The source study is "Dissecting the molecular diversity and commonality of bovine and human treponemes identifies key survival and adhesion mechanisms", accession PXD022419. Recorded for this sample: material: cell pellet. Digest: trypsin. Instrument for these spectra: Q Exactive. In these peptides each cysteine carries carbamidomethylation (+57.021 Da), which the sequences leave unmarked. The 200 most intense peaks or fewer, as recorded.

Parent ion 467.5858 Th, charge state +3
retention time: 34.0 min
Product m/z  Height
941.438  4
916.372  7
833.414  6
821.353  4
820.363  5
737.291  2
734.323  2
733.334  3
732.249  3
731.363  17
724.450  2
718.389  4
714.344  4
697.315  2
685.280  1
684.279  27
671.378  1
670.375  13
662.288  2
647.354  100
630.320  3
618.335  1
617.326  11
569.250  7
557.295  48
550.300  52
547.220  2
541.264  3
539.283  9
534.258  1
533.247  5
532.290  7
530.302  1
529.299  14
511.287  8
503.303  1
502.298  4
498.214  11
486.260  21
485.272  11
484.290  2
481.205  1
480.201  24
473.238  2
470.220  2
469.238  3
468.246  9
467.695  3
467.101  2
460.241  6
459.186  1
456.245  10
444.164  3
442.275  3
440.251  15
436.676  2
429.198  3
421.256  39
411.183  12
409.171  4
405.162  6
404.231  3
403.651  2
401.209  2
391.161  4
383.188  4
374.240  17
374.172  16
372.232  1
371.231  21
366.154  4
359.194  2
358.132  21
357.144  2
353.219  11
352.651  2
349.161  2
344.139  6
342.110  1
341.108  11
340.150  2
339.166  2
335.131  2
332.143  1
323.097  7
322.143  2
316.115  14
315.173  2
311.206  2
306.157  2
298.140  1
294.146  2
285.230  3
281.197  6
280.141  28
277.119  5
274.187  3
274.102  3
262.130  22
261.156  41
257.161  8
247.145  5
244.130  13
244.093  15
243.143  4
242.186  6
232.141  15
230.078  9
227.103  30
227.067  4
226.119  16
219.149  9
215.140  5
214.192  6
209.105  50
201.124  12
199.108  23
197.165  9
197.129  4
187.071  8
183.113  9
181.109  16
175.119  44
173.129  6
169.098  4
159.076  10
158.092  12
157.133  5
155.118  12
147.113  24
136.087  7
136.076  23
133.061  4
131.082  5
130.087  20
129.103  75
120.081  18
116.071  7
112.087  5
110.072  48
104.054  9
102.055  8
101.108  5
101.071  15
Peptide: KLEDALNDQINK - 99%
Mods: none; Chemical formula: C59H101N17O22; Monoisotopic mass: 1399.7307 Da; Source protein: Ferritin (HMPREF9195_01445, A0AA87NSR1); Position in protein: 5-16; Order not fixed by the main ion series: K1-L2
Fragment assignments:
- 147.11: y1 +K
- 261.16: y2 +N
- 131.08: y2^2
- 374.24: y3 +I
- 502.30: y4 +Q
- 617.33: y5 +D
- 731.36: y6 +N
- 242.19: b2 +KL
- 371.23: b3 +E
- 486.26: b4 +D
- 557.30: b5 +A
- 670.38: b6 +L
- 129.10: y1-H2O
- 130.09: y1-NH3
- 244.13: y2-NH3
- 484.29: y4-H2O
- 485.27: y4-NH3
- 243.14: y4-NH3^2
- 714.34: y6-NH3
- 353.22: b3-H2O
- 539.28: b5-H2O
- 101.11: a1
- 214.19: a2
- 529.30: a5
- 316.12: int EDA
- 429.20: int LEDA
- 101.07: imm Q
- 102.06: imm E
- 372.23: b3 iso1
- 503.30: y4 iso1
- 530.30: a5 iso1
- 618.34: y5 iso1
- 671.38: b6 iso1
Likely interfering peptide: HAAMSADAPEFVR, 3+, precursor 467.89. Ions: y1 175.12, b2 209.11, y2 274.19, b3 280.14, b4 411.18, y3 421.26, b5 498.21, y4 550.30, b6 569.25, y5 647.35, b7 684.28, y6 718.39, y7 833.41